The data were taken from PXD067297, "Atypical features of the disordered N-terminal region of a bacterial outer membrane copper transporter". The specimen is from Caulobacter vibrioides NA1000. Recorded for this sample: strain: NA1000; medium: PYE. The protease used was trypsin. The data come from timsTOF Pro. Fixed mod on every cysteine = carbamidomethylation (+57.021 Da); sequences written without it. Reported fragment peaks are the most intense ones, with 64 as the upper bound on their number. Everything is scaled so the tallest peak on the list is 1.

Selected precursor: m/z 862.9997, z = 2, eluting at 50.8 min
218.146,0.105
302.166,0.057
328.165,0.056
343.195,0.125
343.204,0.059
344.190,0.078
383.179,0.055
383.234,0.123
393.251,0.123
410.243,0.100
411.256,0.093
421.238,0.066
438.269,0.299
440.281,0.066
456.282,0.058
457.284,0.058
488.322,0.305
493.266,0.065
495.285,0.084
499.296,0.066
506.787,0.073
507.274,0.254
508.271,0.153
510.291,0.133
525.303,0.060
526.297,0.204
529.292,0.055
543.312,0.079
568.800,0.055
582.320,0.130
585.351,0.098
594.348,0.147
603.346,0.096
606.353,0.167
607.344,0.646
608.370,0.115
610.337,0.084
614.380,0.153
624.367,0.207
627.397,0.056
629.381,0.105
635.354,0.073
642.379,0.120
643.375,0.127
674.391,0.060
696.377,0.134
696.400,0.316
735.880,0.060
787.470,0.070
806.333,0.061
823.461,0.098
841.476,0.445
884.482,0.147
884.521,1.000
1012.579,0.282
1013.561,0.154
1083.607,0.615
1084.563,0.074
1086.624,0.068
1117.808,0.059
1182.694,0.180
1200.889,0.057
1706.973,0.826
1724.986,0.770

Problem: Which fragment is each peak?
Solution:
y4 488.32
y5 +D 603.35
y6 +A 674.39
y7 +I 787.47
y8 +P 884.52
y9 +Q 1012.58
y9++ 506.79
y10 +A 1083.61
y11 +V 1182.69
y12++ +S 635.35
b3 +QLT 343.20
b4 +L 456.28
b5 +S 543.31
b6 +V 642.38
b8 +AQ 841.48
b4-H2O 438.27
b5-H2O 525.30
b5-NH3 526.30
b6-H2O 624.37
b7-NH3 696.40
b8-H2O 823.46
parent 1724.99

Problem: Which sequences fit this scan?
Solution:
#1 QLTLSVAQPIADVITR, probability 0.99